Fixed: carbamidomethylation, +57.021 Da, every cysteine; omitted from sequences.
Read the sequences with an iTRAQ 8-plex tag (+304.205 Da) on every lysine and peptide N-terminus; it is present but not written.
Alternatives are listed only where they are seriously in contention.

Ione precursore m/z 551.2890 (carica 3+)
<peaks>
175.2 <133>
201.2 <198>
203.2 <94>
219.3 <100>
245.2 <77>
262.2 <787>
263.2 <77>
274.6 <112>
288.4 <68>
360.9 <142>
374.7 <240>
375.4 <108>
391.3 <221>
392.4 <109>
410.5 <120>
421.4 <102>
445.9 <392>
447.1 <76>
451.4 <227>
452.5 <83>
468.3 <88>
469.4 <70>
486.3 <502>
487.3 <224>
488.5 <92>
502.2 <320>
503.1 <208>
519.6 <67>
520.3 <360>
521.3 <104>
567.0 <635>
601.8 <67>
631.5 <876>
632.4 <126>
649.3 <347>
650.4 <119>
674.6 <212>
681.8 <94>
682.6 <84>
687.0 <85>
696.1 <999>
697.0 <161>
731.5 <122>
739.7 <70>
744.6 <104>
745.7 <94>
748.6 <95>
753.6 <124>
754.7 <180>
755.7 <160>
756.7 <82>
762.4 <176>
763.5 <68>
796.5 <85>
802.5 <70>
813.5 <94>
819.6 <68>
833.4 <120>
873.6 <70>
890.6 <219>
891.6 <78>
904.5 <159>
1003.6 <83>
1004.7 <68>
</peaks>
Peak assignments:
mz,ion
175.2,y1+
245.2,y2-NH3+
262.2,y2+
374.7,b4++
391.3,y3+
410.5,b5++
445.9,b6++
502.2,b7++
520.3,y4+
521.3,y4+ iso1
567.0,b8++
631.5,b9++
649.3,y5+
650.4,y5+ iso1
687.0,b10-H2O++
696.1,b10++
731.5,b4-NH3+
739.7,b11++
748.6,b4+
762.4,y6+
763.5,y6+ iso1
802.5,b5-NH3+
819.6,b5+
833.4,y7+
873.6,b6-NH3+
890.6,b6+
891.6,b6+ iso1
904.5,y8+
1003.6,b7+
Peptide: SRAEAALEEESR
ID confidence: firm, 99%
Competing matches: none
Mods: only the fixed ones
Backbone bonds with an ion: 8 of 11
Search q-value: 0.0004
Observed mass: 1650.845 Da
Order not shown by the fragments: S1-E4

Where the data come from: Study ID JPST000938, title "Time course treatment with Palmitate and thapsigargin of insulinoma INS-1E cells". The sample originates from Rattus rattus. Recorded for this sample: material: INS-1E insulinoma cells; strain: INS-1E. The proteins had been digested by trypsin. How were the spectra acquired? On LTQ Orbitrap Velos, using CID. Fragment m/z values are accurate only to about 0.5.